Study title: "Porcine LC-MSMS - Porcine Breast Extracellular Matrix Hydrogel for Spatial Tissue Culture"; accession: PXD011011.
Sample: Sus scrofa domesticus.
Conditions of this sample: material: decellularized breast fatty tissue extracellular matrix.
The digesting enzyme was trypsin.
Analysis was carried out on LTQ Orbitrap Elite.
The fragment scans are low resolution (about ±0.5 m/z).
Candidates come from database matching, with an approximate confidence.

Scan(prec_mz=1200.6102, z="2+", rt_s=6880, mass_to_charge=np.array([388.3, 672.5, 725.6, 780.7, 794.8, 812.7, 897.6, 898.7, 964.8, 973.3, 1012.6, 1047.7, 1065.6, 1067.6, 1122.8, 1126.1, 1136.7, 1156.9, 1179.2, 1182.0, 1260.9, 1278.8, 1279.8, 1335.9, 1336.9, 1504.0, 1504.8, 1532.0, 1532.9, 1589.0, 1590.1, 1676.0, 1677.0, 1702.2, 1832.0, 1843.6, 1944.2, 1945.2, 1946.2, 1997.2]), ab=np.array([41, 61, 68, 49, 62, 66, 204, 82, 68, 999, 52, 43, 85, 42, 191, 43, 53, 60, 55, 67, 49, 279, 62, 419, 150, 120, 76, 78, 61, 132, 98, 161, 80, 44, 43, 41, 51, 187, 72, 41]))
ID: GEVGLP[Oxidation]GVSGPVGPP[Oxidation]GNPGANGLP[Oxidation]GAK (0.35)
Neutral mass: 2399.206 Da
Assigned peaks: 388.3: y4, 672.5: y7, 897.6: y10, 1182.0: y13, 1278.8: y14, 1335.9: y15, 1532.0: y17, 1589.0: y18, 1676.0: y19, 1832.0: y21, 1945.2: y22, 973.3: y22++, 812.7: b9, 1065.6: b12, 1122.8: b13, 1504.0: b17, 1260.9: y14-H2O, 794.8: b9-H2O, 1047.7: b12-H2O, 898.7: y10 M+1, 1279.8: y14 M+1, 1336.9: y15 M+1, 1504.8: b17 M+1, 1532.9: y17 M+1, 1590.1: y18 M+1, 1677.0: y19 M+1, 1946.2: y22 M+1